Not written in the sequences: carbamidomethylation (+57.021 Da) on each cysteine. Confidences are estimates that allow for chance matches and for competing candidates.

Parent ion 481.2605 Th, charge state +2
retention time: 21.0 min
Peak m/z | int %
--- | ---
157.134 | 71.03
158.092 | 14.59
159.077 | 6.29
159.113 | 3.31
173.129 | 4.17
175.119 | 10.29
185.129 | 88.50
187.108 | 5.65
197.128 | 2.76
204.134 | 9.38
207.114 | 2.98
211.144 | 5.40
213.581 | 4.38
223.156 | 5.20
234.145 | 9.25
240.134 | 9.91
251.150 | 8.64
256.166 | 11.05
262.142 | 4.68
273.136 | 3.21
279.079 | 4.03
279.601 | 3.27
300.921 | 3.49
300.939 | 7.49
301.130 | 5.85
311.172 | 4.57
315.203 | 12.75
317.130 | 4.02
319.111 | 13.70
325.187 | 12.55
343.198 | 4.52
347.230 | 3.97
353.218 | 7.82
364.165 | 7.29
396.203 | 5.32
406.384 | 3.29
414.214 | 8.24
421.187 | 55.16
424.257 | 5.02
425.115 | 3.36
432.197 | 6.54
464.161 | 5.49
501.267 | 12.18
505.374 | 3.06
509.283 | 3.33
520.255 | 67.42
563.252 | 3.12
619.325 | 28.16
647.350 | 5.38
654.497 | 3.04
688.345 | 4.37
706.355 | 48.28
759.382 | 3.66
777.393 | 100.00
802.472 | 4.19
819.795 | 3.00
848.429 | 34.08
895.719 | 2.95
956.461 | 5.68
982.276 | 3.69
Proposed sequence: LAASVVGCGK [99%]
Error: +0.2 ppm; Explained intensity: 72%; Cleavages seen: 8 of 9; Measured neutral mass: 960.506 Da; Stretches of unproven order: G9-K10
Annotated peaks: 157.134 -> a_2 | 159.077 -> AS internal | 185.129 -> b_2 | 187.108 -> y_2-NH3 | 204.134 -> y_2 | 256.166 -> b_3 | 315.203 -> a_4 | 317.130 -> VGC internal | 325.187 -> b_4-H2O | 343.198 -> b_4 | 364.165 -> y_3 | 421.187 -> y_4 | 424.257 -> b_5-H2O | 520.255 -> y_5 | 619.325 -> y_6 | 688.345 -> y_7-H2O | 706.355 -> y_7 | 759.382 -> y_8-H2O | 777.393 -> y_8 | 848.429 -> y_9

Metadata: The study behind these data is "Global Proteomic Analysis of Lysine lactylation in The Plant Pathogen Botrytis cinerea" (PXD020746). Mycelia grown in YEPD, lysed in urea buffer, TCA/acetone precipitated, trypsin digested, high-pH reverse-phase fractionated, anti-lactyllysine immunoaffinity enriched; nanoLC C18 reversed-phase, Q Exactive Orbitrap data-dependent MS/MS. Digestion: trypsin. Data were collected with HCD fragmentation on Q Exactive HF.